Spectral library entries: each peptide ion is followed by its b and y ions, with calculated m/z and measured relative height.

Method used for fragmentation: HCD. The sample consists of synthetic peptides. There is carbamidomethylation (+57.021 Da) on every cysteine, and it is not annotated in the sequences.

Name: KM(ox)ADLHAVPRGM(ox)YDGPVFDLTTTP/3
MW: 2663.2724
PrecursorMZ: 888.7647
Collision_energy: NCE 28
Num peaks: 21
116.071 47 y1
217.118 36 y2
356.676 6 b6²⁺
392.195 11 b7²⁺
441.729 15 b8²⁺
462.202 10 b4
575.286 4 b5
712.345 39 b6
751.866 3 b13²⁺
783.382 23 b7
809.379 29 b14²⁺
837.890 26 b15²⁺
882.450 9 b8
886.416 3 b16²⁺
935.951 63 b17²⁺
1009.485 18 b18²⁺
1066.998 100 b19²⁺
1123.540 21 b20²⁺
1174.064 13 b21²⁺
1224.588 3 b22²⁺
1275.112 5 b23²⁺

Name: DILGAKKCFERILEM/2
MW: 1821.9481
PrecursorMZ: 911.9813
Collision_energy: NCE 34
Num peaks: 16
150.058 21 y1
229.118 100 b2
342.202 18 b3
399.224 30 b4
470.261 16 b5
659.850 14 b11²⁺
677.354 19 y10²⁺
716.392 13 b12²⁺
741.384 37 y12²⁺
772.935 14 b13²⁺
797.926 42 y13²⁺
837.456 31 b14²⁺
854.468 21 y14²⁺
1097.512 55 y8
1225.607 52 y9
1481.760 18 y12

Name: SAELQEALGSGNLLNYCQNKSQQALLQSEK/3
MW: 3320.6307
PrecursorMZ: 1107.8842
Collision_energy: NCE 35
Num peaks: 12
147.113 31 y1
159.076 78 b2
288.119 100 b3
363.187 44 y3
401.203 25 b4
491.246 31 y4
604.330 40 y5
658.304 9 b6
717.414 17 y6
788.451 17 y7
916.510 10 y8
1026.513 9 y17²⁺